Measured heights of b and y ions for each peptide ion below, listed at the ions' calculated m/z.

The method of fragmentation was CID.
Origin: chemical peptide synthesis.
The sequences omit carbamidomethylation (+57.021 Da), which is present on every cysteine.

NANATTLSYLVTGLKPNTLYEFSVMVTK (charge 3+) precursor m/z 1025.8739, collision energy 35
289.173 1 y5^2+
300.130 4 b3
347.229 2 y3
371.167 16 b4
406.223 1 y7^2+
470.744 1 y8^2+
472.215 8 b5
478.269 8 y4
552.276 3 y9^2+
573.263 5 b6
577.338 5 y5
608.818 2 y10^2+
659.342 2 y11^2+
664.370 9 y6
686.347 13 b7
716.363 6 y12^2+
773.379 11 b8
774.425 8 b15^2+
811.438 19 y7
885.479 12 y15^2+
913.990 100 y16^2+
936.442 10 b9
940.481 32 y8
987.039 17 b19^2+
1049.526 13 b10
1068.570 15 b20^2+
1103.544 59 y9
1133.092 15 b21^2+
1148.595 22 b11
1206.626 10 b22^2+
1216.628 17 y10
1249.642 36 b12
1250.142 36 b23^2+
1299.676 13 b24^2+
1306.664 13 b13
1317.676 16 y11
1365.196 4 b25^2+
1414.731 8 b26^2+
1419.748 47 b14
1431.719 7 y12
1465.254 10 b27^2+
1481.286 4 y27^2+
1528.772 50 y13
1547.843 20 b15
1644.896 3 b16
1826.972 1 y16
1859.986 1 b18
1928.020 1 y17

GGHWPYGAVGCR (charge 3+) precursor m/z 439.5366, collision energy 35
168.078 1 y2^2+
175.119 1 y1
196.589 1 y3^2+
246.123 18 y4^2+
252.109 1 b3
268.124 1 b5^2+
281.642 5 y5^2+
310.153 7 y6^2+
349.656 14 b6^2+
378.167 3 b7^2+
392.171 100 y3
413.685 61 b8^2+
463.219 48 b9^2+
491.239 41 y4
533.250 3 y9^2+
535.241 1 b5
562.277 5 y5
571.745 1 b11^2+
601.780 1 y10^2+
619.298 18 y6
630.291 1 y11^2+
698.305 9 b6
755.326 5 b7
782.361 1 y7
826.363 21 b8
925.432 1 b9

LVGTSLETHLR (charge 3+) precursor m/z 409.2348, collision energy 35
175.119 1 y1
213.135 14 y3^2+
213.160 14 b2
263.658 1 y4^2+
270.181 1 b3
288.203 1 y2
328.180 1 y5^2+
371.229 1 b4
384.722 1 y6^2+
425.262 1 y3
428.238 1 y7^2+
458.261 1 b5
478.762 1 y8^2+
507.272 100 y9^2+
526.293 1 b10^2+
526.310 1 y4
556.807 6 y10^2+
571.345 2 b6
655.352 1 y5
700.388 1 b7
768.436 1 y6
801.435 1 b8
855.468 1 y7

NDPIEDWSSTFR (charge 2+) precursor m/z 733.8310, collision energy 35
230.077 2 b2
322.187 2 y2
327.130 1 b3
423.235 4 y3
440.214 2 b4
510.267 8 y4
514.228 1 y8^2+
569.257 5 b5
597.299 10 y5
619.296 100 y10^2+
676.810 5 y11^2+
684.284 4 b6
783.378 7 y6
870.363 6 b7
898.405 12 y7
957.395 4 b8
1027.448 13 y8
1044.427 2 b9
1140.532 2 y9
1145.475 1 b10
1237.585 14 y10
1292.543 1 b11
1352.612 1 y11

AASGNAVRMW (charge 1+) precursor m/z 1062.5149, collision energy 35
336.138 5 y2
401.178 6 b5
472.215 11 b6
492.239 5 y3
571.283 15 b7
591.307 5 y4
662.344 14 y5
727.385 100 b8
776.387 3 y6
833.409 14 y7
858.425 48 b9
920.441 13 y8
991.478 2 y9